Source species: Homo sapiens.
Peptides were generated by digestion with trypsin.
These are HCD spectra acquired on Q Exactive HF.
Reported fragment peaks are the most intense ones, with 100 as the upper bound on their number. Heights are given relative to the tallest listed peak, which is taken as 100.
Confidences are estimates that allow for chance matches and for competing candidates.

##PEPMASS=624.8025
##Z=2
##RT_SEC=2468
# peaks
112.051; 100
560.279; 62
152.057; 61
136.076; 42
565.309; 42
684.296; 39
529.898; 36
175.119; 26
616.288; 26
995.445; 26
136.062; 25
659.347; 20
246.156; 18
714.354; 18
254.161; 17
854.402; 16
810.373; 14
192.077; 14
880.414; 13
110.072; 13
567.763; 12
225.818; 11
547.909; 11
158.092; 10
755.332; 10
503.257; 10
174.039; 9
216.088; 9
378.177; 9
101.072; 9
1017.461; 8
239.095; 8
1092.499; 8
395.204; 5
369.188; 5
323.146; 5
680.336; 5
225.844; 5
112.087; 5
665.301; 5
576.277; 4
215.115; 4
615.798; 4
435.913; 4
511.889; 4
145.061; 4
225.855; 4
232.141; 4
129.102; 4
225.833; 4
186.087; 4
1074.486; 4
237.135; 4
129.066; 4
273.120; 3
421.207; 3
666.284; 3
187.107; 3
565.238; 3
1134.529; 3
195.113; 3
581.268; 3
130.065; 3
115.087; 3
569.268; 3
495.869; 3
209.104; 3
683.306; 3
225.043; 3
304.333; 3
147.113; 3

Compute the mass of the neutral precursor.
1247.590 Da, calculated as (m/z − 1.00728) × 2.

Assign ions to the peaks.
112.087 imm(R-NH3); 136.076 imm(Y); 158.092 y1-NH3; 175.119 y1; 215.115 y2-NH3; 232.141 y2; 237.135 b2-NH3; 254.161 b2; 369.188 b3; 395.204 y3; 565.309 y5; 567.763 y10-NH3 2+; 569.268 b5; 576.277 y10 2+; 615.798 precursor-H2O 2+; 616.288 precursor-NH3 2+; 666.284 b6-H2O; 680.336 y6; 684.296 b6; 755.332 b7; 854.402 b8; 880.414 y8; 995.445 y9; 1017.461 b9; 1074.486 b10

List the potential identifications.
PRDAEDAVYGR - 0.99

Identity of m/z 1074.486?
m/z 1074.486 is assigned as b10, that is, the first 10 residues (PRDAEDAVYG), charge 1+.